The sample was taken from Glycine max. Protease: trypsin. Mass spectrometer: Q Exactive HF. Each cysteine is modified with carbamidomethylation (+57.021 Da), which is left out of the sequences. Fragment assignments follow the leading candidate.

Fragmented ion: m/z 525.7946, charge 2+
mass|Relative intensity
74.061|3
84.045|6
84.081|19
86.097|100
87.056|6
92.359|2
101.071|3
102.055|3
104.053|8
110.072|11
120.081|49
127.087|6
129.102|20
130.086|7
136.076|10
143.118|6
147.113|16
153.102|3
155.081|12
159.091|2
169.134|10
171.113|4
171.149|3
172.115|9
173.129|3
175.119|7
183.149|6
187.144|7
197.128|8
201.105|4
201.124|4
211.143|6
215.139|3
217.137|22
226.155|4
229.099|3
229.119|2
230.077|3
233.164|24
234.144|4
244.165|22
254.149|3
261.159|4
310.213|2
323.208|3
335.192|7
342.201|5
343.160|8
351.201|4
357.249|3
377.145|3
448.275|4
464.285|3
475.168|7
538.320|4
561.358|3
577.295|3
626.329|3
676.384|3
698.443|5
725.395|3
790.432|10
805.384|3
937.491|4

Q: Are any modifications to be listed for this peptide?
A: Nope.

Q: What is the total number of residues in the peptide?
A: Length: 9 residues.

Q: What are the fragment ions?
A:
86.097: immonium L/I
120.081: immonium F
233.164: a2
129.102: y1-H2O
84.081: immonium K-NH3
147.113: y1
790.432: y7
343.160: int. NDL
197.128: int. LT-H2O
187.144: int. LT-CO
335.192: y3
130.086: y1-NH3
87.056: immonium N
342.201: int. DLL
448.275: y4
201.124: int. DL-CO
234.144: y2
261.159: b2
937.491: y8
74.061: immonium T
676.384: y6
215.139: int. LT
561.358: y5
377.145: int. FND
230.077: int. ND
229.119: int. DL

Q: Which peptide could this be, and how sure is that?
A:
1. LFNDLLTSK (prob. 0.99)